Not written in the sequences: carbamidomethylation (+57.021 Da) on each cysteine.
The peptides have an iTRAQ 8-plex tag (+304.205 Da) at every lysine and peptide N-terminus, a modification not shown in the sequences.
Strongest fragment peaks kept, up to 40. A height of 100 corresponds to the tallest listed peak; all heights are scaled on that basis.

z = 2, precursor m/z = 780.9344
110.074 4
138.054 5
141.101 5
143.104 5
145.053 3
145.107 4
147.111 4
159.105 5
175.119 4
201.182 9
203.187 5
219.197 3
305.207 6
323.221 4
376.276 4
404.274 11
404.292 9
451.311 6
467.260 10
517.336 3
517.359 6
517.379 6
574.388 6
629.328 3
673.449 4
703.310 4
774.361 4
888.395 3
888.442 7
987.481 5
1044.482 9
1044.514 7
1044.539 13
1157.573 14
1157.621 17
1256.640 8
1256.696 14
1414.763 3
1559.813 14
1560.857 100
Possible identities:
1. VIGVGGGGSNAVNR [90%]
Formula: C58[13C]7H113N22[15N]O21
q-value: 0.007
Order not shown by the fragments: G5-N13
What each peak is: y1 175.12 | b1 404.27 | b2 517.36 | b3 574.39 | b4 673.45 | y10 888.44 | y11 987.48 | y12 1044.51 | y13 1157.62

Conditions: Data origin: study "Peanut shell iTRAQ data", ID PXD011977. Source species: Arachis hypogaea. Sample conditions: run type: fraction series; material: shell; extract: high-pH reversed-phase peptide fraction; itraq channels: mixed treatment conditions. Proteins were cut into peptides with trypsin. These spectra were measured on TripleTOF 5600.